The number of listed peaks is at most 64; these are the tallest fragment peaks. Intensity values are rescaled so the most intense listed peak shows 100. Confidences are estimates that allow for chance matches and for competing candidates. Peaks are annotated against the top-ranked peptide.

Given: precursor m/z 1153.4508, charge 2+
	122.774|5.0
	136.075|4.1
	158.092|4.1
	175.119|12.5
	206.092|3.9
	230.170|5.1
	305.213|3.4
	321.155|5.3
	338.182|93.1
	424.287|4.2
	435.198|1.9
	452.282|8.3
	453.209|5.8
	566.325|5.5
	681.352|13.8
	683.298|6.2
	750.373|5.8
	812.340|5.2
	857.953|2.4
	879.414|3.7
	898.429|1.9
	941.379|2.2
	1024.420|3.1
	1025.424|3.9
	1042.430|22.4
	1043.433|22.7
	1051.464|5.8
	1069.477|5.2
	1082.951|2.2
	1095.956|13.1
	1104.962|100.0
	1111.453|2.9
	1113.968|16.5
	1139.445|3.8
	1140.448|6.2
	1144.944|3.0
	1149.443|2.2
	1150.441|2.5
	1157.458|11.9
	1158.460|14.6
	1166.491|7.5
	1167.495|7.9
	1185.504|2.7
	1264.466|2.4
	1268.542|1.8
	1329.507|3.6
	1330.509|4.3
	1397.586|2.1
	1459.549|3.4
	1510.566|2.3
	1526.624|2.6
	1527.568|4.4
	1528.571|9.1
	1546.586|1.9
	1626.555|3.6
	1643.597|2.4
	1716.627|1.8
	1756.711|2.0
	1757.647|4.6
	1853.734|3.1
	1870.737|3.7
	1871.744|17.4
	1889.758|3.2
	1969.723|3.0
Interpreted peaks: 175.119 -> y1 +R, 338.182 -> y2 +Y, 453.209 -> y3 +D, 683.298 -> y5 +TE, 812.340 -> y6 +E, 941.379 -> y7 +E, 1042.430 -> y8 +T, 1157.458 -> y9 +D, 1329.507 -> y11 +GD, 452.282 -> b1 +(tmtpro)-F, 566.325 -> b2 +N, 681.352 -> b3 +D, 1149.443 -> b7, 1264.466 -> b8 +D, 158.092 -> y1-NH3, 321.155 -> y2-NH3, 435.198 -> y3-H2O, 1024.420 -> y8-H2O, 1139.445 -> y9-H2O, 1527.568 -> y13-H3PO4, 750.373 -> b4-H3PO4, 879.414 -> b5-H3PO4, 1051.464 -> b7-H3PO4, 1166.491 -> b8-H3PO4, 1870.737 -> b14-H3PO4, 424.287 -> a1, 1144.944 -> prec-NH3 2+, 136.075 -> Y immonium, 305.213 -> intact tag, 1025.424 -> y8-H2O M+1, 1043.433 -> y8 M+1, 1150.441 -> b7 M+1, 1158.460 -> y9 M+1, 1167.495 -> b8-H3PO4 M+1, 1330.509 -> y11 M+1
Sequence: (tmtpro)-FNDS(ph)EGDDTEETEDYR
Confidence: almost certain
PTMs: a TMTpro tag on the N-terminus and phosphorylation on S4
Formula: C85[13C]7H134N21[15N]2O44P
Monoisotopic mass: 2304.8868 Da
Precursor error: +0.1 ppm
Cleavages seen: 12 of 15
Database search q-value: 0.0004
Source protein: Bcl-2-associated transcription factor 1 (BCLAF1, Q9NYF8)
Residues: 394-409
Observed mass: 2304.887 Da
Residues the ladder does not order: S4-E5, G6-D7, T12-E13

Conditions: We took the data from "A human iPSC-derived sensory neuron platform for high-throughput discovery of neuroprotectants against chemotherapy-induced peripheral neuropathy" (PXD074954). Species of origin: Homo sapiens. Sample details: run type: fraction series; extract: Fe-NTA phosphopeptide enrichment; fraction: 17. Digestion of the proteins employed trypsin. Spectra from Orbitrap Ascend, fragmentation method HCD.